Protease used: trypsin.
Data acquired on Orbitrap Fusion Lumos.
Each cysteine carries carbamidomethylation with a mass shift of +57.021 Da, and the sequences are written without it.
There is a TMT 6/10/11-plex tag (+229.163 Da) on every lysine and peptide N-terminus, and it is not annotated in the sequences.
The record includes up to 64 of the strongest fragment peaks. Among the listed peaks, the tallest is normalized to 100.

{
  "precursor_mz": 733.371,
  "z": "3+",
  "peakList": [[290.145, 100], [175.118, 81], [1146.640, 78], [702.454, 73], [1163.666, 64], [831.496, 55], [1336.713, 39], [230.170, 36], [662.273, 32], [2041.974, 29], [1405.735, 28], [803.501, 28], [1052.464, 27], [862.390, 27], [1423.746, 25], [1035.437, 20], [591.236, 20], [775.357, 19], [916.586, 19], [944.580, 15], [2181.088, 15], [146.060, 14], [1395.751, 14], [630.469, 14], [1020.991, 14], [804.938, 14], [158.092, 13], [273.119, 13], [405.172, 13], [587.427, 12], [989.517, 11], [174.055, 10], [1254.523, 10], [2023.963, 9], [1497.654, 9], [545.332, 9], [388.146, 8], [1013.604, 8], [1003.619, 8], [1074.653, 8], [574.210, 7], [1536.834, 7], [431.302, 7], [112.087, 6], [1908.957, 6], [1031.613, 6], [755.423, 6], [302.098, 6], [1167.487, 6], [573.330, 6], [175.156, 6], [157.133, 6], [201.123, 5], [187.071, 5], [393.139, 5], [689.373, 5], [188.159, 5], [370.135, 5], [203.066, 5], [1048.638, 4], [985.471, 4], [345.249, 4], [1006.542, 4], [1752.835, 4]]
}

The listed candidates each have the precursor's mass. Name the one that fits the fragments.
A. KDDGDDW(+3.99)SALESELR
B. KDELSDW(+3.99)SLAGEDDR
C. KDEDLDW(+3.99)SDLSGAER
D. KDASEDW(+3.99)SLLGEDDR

B, i.e. KDELSDW(+3.99)SLAGEDDR.

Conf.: 0.90
Peaks accounted for: y1 175.118, y2 290.145, y3 405.172, y5 591.236, y6 662.273, y7 775.357, y8 862.390, y9 1052.464, y10 1167.487, y11 1254.523, b1 587.427, b2 702.454, b3 831.496, b4 944.580, b5 1031.613, b6 1146.640, b7 1336.713, b8 1423.746, b9 1536.834, b13 1908.957, y1-NH3 158.092, y2-NH3 273.119, y3-NH3 388.146, y5-NH3 574.210, y9-NH3 1035.437, b5-H2O 1013.604, b8-H2O 1405.735, a3 803.501, a4 916.586, a5 1003.619, a8 1395.751, int. GE 187.071, int. LS 201.123, int. SD 203.066, int. GED 302.098, int. SDW(+3.99) 393.139, immonium R-NH3 112.087, intact tag 230.170